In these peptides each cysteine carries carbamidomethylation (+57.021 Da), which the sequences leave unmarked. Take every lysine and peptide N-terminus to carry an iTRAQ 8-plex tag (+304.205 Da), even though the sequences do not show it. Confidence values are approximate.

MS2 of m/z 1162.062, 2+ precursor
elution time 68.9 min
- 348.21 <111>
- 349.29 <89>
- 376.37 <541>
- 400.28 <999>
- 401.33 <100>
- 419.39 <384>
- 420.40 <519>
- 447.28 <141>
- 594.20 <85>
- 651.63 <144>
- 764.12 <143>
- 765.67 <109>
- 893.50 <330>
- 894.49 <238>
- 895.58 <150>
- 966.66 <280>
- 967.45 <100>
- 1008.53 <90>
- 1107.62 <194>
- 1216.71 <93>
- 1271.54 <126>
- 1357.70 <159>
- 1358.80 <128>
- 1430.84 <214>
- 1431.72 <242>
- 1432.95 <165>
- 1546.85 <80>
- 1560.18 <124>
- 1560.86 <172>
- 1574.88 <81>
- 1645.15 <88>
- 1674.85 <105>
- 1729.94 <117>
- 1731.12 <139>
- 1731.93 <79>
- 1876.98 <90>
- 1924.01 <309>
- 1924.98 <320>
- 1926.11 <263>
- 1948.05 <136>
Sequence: AAFGISDSYVDGSSFDPQR (99%)
Molecular formula: C95[13C]7H151N26[15N]O35
Calculated monoisotopic mass: 2322.1071 Da
Cleavages seen: 10 of 18
Residues whose order the peaks leave open: I5-D7, S8-Y9, G12-S13, S14-D16, P17-R19
Peak identities:
b1: 376.37
y3: 400.28
y3 13C: 401.33
a2: 419.39
b2: 447.28
b4: 651.63
y8: 893.50
y8 13C: 894.49
b7: 966.66
y9: 1008.53
y10: 1107.62
b9: 1216.71
y12: 1357.70
y12 13C: 1358.80
b11: 1430.84
a13: 1546.85
b13: 1574.88
y16: 1729.94
y16 13C: 1731.12
y17: 1876.98
b16: 1924.01
b16 13C: 1924.98
y18: 1948.05

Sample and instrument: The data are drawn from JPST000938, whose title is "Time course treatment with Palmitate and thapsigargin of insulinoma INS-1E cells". Taxonomy: Rattus rattus. Conditions of this sample: material: INS-1E insulinoma cells; strain: INS-1E. The protease used was trypsin. How were the spectra acquired? On LTQ Orbitrap Velos, using CID. MS2 resolution: low (0.5 m/z tolerance).